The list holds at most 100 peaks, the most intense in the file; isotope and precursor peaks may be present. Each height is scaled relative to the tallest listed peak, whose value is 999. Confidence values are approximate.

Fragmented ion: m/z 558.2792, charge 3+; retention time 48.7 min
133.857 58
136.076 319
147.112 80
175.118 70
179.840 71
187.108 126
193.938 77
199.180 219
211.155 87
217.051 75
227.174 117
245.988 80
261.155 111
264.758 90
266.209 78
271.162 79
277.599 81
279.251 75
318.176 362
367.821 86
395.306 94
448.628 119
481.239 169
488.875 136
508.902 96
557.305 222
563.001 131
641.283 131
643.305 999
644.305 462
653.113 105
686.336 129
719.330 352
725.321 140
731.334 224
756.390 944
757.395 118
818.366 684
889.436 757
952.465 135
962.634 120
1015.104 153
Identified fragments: immonium Y (136.076), y1 (147.112), y2-NH3 (187.108), y3 (261.155), y4 (318.176), y5 (481.239), b5 (643.305), b5+i (644.305), y7 (731.334), b6 (756.390), b6+i (757.395), y8 (818.366)
Assignment: LREEDLVSSYYGGGK [0.99]
Modified residues: none | Calculated mass: 1671.8104 Da | Mass error: +3.2 ppm | Share of listed intensity explained: 52% | Cleavages seen: 8 of 14 | Species: Candidatus Thiodictyon | Precursor neutral mass: 1671.816 Da | Residues whose order the peaks leave open: L1-D5, S9-Y10

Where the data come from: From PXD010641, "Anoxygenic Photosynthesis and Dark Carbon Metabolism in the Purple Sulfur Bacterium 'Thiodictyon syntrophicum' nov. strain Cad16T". Sample organism: Candidatus Thiodictyon syntrophicum str. Cad16. Purple sulfur bacterium str. Cad16T cultures were incubated in dialysis bags in the Lake Cadagno chemocline for three months. Samples were taken during day (light) and night (dark) to compare the proteome by label-free quantitative proteomics. Sample details: strain: Cad16T; genome: GCA_002813775.1; material: cells from in situ dialysis bag culture; medium: autotrophic Pfennig's medium II; setting: Lake Cadagno chemocline, in situ. Protease used: trypsin. Mass spectrometer: Q Exactive. Fragmentation method: HCD.